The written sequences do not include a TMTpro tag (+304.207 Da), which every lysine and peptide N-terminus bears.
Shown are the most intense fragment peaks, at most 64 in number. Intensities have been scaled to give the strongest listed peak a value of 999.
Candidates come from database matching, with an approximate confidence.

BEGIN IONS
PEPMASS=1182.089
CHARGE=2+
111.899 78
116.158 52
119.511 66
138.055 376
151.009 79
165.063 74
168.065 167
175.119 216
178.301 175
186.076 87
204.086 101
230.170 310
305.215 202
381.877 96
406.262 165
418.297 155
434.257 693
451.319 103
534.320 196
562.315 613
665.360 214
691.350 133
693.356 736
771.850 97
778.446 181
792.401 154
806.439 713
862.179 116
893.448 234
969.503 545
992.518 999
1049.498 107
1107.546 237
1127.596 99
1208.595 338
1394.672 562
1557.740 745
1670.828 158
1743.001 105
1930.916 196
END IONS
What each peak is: 175.119 -> y1 +R | 691.350 -> y6 | 792.401 -> y7 +T | 893.448 -> y8 +T | 992.518 -> y9 +V | 1107.546 -> y10 +D | 1208.595 -> y11 +T | 1394.672 -> y12 +W | 1557.740 -> y13 +Y | 1670.828 -> y14 +I | 434.257 -> b1 +E | 562.315 -> b2 +Q | 693.356 -> b3 +M | 806.439 -> b4 +I | 969.503 -> b5 +Y | 406.262 -> a1 | 534.320 -> a2 | 665.360 -> a3 | 778.446 -> a4 | 305.215 -> tag ion
Ranking:
#1 EQMIYWTDVTTQGSMIR: 0.99
Monoisotopic mass: 2362.1622 Da | Backbone bonds with an ion: 12 of 16 | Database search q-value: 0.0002 | Taxon: Mus musculus | Order taken from the database: Q12-I16

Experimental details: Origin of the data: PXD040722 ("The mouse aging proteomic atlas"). The material is from Mus musculus. Sample conditions: strain: C57BL/6J; genotype: wild type; mixed in run: ages 6, 15, 24 and 30 months. The protease used was trypsin. Source instrument: Orbitrap Fusion Lumos.